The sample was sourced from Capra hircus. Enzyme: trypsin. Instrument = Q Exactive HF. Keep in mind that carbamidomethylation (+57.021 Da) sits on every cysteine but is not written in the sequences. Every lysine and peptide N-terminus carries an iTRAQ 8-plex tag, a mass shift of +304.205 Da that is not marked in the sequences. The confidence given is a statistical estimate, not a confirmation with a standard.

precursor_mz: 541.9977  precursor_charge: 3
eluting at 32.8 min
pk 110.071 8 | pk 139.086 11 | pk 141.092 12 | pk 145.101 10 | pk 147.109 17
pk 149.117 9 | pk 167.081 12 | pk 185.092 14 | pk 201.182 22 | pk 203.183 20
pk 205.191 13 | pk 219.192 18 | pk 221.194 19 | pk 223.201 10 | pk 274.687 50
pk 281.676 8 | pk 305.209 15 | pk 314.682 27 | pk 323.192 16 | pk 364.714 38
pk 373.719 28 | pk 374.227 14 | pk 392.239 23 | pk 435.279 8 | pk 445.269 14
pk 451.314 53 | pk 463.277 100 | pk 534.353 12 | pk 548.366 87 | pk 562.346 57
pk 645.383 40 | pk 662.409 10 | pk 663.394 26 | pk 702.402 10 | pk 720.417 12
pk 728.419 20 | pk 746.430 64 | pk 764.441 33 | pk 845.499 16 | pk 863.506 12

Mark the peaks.
  463.28 b2
  548.37 y2
  746.43 b5-H2O
  562.35 b3
  451.31 y1
  274.69 y2++
  645.38 b4-H2O
  764.44 b5
  663.39 b4
  392.24 b1
  323.19 y3-NH3++
  845.50 b6-H2O
  305.21 cleaved tag
  445.27 b2-H2O
  534.35 a3
  863.51 b6
  662.41 y3
  435.28 a2

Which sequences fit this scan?
SAVTTVVNPK (99%)